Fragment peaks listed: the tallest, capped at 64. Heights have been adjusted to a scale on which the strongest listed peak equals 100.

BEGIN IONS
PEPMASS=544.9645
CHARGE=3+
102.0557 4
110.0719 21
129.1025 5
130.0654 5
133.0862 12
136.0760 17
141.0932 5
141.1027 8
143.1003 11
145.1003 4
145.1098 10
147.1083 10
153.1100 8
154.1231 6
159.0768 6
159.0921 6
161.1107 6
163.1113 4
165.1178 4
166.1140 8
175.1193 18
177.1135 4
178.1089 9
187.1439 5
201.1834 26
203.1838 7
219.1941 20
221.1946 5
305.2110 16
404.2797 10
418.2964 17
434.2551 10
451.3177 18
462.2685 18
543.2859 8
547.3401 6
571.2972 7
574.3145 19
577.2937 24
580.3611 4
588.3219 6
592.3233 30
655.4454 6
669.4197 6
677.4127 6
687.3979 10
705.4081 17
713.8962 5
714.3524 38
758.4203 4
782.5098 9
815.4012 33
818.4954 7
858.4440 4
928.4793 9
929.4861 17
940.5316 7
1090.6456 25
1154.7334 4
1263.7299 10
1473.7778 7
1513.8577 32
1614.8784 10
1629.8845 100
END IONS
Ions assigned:
mz,ion
175.12,y1
462.27,y4
577.29,y5
714.35,y6
815.40,y7
928.48,y8
434.26,b1
592.32,b3
705.41,b4
818.50,b5
574.31,b3-H2O
687.40,b4-H2O
677.41,a4
102.06,E immonium
110.07,H immonium
305.21,cleaved tag
Best match: [iTRAQ8plex]-EASILTHDSSIR
Probability: 0.99
Modified residues: an iTRAQ 8-plex tag on the N-terminus
Chemical formula: C62[13C]7H117N20[15N]O24
Calculated mass: 1631.8786 Da
Precursor error: -4.2 ppm
Matched intensity: 34%
Backbone bonds with an ion: 8 of 11
Protein: Fibrinogen gamma chain (FGG, P02679)
Observed mass: 1631.872 Da
Order not shown by the fragments: A2-S3, S9-I11

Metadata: Derived from Homo sapiens. Sample details: material: wound scraping; clinical group: neuropathic diabetic foot ulcer. The peptides come from proteins digested with trypsin. Acquisition instrument: Q Exactive. The software merged each recognised isotope cluster into one peak at charge 1.